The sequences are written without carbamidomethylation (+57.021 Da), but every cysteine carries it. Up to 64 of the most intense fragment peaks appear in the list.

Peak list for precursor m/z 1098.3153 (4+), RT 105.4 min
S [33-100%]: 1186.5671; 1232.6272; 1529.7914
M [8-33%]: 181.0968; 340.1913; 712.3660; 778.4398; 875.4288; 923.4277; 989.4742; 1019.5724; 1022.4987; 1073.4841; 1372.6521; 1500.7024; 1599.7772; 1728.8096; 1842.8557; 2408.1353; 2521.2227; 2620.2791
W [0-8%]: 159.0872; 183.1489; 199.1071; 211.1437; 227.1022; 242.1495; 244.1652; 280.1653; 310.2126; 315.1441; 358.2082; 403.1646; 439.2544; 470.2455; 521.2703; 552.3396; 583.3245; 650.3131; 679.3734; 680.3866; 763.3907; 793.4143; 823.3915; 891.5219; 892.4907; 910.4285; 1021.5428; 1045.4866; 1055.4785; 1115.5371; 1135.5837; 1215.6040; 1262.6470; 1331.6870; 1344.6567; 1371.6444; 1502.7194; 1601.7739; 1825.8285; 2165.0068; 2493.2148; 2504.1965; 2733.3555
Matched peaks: 181.0968 [internal-PT-H2O], 183.1489 [internal-PL-CO], 199.1071 [internal-PT], 211.1437 [internal-PL], 227.1022 [internal-PE], 242.1495 [a3], 244.1652 [y2], 310.2126 [internal-VPL], 315.1441 [internal-WQ], 358.2082 [y3], 403.1646 [internal-CLE], 439.2544 [internal-PELV], 521.2703 [y4], 552.3396 [internal-PELVL], 583.3245 [internal-PLVCL], 650.3131 [y5], 679.3734 [internal-PNKPEL], 712.3660 [internal-PLVCLE], 763.3907 [y6], 823.3915 [b8], 910.4285 [b9], 923.4277 [y7], 1022.4987 [y8], 1045.4866 [a10], 1055.4785 [b10-H2O], 1073.4841 [b10], 1135.5837 [y9], 1186.5671 [b11], 1215.6040 [y10-NH3], 1232.6272 [y10], 1331.6870 [y11], 1344.6567 [a12], 1372.6521 [b12], 1500.7024 [b13], 1529.7914 [y13], 1599.7772 [b14], 1728.8096 [b15], 1825.8285 [b16-NH3], 1842.8557 [b16], 2165.0068 [b19-NH3], 2408.1353 [b21], 2493.2148 [a22], 2504.1965 [b22-NH3], 2521.2227 [b22], 2620.2791 [b23], 2733.3555 [b24]
Proposed sequence: APTDLSTHSYIWQVENPNKPELVLQPTVPLVCLEYNPK 99%
PTMs: only the fixed ones
Molecular formula: C200H309N49O60S
Calculated mass: 4389.2355 Da
Mass error: -0.8 ppm
Explained intensity: 84%
Order taken from the database: A1-H8, P17-E21, P26-T27, P37-K38

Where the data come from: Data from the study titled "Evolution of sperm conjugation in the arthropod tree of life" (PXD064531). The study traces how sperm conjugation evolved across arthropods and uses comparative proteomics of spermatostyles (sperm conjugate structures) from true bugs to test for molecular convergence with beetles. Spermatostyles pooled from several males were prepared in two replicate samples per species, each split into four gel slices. The sample: organism: Cuerna striata; material: spermatostyles (pooled from several males); extract: SDS-PAGE gel slice, in-gel tryptic digest; fraction: gel slice 2. enzyme=trypsin. Instrument = Orbitrap Fusion Lumos.